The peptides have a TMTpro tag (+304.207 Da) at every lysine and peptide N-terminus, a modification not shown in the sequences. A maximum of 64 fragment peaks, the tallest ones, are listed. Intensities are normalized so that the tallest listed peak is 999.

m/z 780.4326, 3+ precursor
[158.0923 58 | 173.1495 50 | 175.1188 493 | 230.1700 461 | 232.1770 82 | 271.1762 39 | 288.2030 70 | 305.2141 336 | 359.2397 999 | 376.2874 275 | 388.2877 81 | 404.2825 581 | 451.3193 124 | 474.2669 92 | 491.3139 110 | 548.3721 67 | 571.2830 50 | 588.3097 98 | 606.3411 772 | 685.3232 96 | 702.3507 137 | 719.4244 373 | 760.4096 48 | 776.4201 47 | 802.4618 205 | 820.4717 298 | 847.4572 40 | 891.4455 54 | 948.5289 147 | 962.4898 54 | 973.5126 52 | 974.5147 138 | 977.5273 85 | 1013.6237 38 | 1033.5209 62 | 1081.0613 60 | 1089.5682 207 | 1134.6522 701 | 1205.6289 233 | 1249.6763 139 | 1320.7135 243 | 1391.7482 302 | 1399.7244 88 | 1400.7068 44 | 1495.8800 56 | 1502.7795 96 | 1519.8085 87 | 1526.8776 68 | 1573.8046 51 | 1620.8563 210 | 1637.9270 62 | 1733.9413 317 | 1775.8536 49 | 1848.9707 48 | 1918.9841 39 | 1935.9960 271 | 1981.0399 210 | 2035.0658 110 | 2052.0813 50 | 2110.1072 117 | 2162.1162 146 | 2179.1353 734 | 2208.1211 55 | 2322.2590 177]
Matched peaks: 175.1188 [y1 +R]; 288.2030 [y2 +L]; 359.2397 [y3 +A]; 474.2669 [y4 +D]; 588.3097 [y5 +N]; 702.3507 [y6 +N]; 1134.6522 [y7 +K]; 1249.6763 [y8 +N[+0.9840]]; 1320.7135 [y9 +A]; 1391.7482 [y10 +A]; 1519.8085 [y11 +Q]; 760.4096 [y11++]; 1620.8563 [y12 +T]; 1733.9413 [y13 +L]; 1848.9707 [y14 +D]; 1935.9960 [y15 +S]; 404.2825 [b1 +V]; 491.3139 [b2 +S]; 606.3411 [b3 +D]; 719.4244 [b4 +L]; 820.4717 [b5 +T]; 948.5289 [b6 +Q]; 1205.6289 [b9 +AAN[+0.9840]]; 1637.9270 [b10 +K]; 1981.0399 [b13 +NND]; 2052.0813 [b14 +A]; 158.0923 [y1-NH3]; 271.1762 [y2-NH3]; 571.2830 [y5-NH3]; 685.3232 [y6-NH3]; 1502.7795 [y11-NH3]; 1918.9841 [y15-NH3]; 802.4618 [b5-H2O]; 2035.0658 [b14-NH3]; 376.2874 [a1]; 776.4201 [int N[+0.9840]KNN]; 305.2141 [tag ion]
Leading candidate: VSDLTQAAN[+0.9840]KNNDALR
Assignment confidence: secure
Alternative assignments: n/a
Formula: C86[13C]14H169N25[15N]4O34
Theoretical neutral mass: 2338.2738 Da
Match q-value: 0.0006
Protein's organism: Mus musculus
Order taken from the database: none

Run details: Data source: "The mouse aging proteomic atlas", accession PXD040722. Source species: Mus musculus. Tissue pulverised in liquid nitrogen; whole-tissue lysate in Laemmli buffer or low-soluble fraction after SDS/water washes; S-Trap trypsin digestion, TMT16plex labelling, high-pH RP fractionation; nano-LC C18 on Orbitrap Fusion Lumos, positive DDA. Experimental condition: strain: C57BL/6J; genotype: wild type; mixed in run: ages 6, 15, 24 and 30 months. Protein digestion was performed with trypsin. Run on Orbitrap Fusion Lumos.